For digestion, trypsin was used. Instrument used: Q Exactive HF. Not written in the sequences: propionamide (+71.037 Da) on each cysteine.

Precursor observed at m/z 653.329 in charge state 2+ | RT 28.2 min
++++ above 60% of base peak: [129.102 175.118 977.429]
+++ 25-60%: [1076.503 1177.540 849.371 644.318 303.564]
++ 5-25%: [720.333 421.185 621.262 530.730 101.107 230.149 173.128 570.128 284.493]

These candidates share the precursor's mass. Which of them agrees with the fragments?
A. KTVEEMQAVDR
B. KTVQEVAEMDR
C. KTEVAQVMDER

B, that is, KTVQEVAEMDR. Matched fragment ions of the b and y series: 5 for A, 9 for B and 4 for C.

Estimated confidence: secure
Marked peaks:
* 101.107 = a1
* 175.118 = y1
* 230.149 = b2
* 421.185 = y3
* 621.262 = y5
* 644.318 = precursor-18(2+)
* 720.333 = y6
* 849.371 = y7
* 977.429 = y8
* 1076.503 = y9
* 1177.540 = y10